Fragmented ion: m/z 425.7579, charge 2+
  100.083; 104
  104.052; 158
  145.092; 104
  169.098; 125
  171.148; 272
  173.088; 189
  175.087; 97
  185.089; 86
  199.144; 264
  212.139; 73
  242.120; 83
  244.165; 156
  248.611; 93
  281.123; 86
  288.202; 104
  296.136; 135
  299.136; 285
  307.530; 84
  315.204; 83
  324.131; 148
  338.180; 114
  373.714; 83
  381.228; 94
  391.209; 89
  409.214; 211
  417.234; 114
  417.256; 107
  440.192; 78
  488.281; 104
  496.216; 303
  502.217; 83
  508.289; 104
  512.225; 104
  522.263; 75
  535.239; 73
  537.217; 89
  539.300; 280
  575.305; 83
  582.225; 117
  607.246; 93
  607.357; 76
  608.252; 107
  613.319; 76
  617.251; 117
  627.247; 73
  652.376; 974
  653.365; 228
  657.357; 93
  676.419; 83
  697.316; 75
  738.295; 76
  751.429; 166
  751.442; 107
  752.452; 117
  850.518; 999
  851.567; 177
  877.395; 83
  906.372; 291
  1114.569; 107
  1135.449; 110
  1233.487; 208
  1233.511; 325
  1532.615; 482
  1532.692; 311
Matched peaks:
| m/z | ion |
|---|---|
| 244.165 | y2+ +PK |
| 315.204 | y3+ +A |
| 539.300 | y5+ +SH |
| 652.376 | y6+ +I |
| 751.442 | y7+ +V |
| 199.144 | b2+ +VV |
| 607.357 | b6+ |
| 522.263 | y5-NH3+ |
| 171.148 | a2+ |
| 850.518 | precursor+ |
| 296.136 | int SHA |
| 338.180 | int ISH |
Peptide: VVISHAPK [98%]
Modifications: none
Calculated mass: 849.5072 Da
Error: -7.0 ppm
Bonds covered: 5 of 7
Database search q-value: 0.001
Measured neutral mass: 849.501 Da

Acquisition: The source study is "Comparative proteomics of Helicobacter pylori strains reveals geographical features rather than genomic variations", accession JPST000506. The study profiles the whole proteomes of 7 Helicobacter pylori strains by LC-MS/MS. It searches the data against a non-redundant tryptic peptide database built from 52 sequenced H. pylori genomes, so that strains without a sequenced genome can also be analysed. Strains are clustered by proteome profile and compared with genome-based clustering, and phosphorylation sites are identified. Experimental condition: organism: Helicobacter pylori. Protease used: trypsin.